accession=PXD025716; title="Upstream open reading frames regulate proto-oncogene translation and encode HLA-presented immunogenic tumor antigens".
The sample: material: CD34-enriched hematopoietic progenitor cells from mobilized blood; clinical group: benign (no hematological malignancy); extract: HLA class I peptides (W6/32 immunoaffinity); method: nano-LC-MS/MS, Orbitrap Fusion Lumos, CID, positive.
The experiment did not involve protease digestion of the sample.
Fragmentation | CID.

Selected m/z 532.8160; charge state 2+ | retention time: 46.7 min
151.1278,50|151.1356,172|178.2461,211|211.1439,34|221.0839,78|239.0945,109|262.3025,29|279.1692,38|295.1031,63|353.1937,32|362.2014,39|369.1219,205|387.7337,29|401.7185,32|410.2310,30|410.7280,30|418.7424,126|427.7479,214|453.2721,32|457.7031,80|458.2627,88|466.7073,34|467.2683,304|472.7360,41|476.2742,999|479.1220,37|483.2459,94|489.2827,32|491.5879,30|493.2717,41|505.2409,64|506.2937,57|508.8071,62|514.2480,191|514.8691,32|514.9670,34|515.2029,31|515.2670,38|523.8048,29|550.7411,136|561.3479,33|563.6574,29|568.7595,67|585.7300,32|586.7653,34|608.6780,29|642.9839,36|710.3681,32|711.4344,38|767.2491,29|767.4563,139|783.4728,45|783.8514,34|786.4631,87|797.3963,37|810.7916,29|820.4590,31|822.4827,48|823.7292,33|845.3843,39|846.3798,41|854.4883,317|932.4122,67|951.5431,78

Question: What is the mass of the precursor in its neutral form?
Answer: 1063.617 Da, the result of (m/z minus 1.00728) times 2.

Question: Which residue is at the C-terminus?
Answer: Leucine or isoleucine, symbol L/I.

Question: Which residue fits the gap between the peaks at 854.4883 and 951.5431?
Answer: It works out to 97.0548, which fits proline (P) (residue mass 97.0528).

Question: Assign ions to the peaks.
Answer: 211.1439: b2, 279.1692: y2, 418.7424: y7-H2O^2+, 427.7479: y7^2+, 458.2627: b8-H2O^2+, 467.2683: b8^2+, 476.2742: y8^2+, 767.4563: y6, 786.4631: b7, 854.4883: y7, 951.5431: y8

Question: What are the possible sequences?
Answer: LPSGFRKFL, 99%

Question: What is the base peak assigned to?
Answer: The ion at m/z 476.2742 is y8^2+, corresponding to the last 8 residues (PSGFRKFL), charge 2+.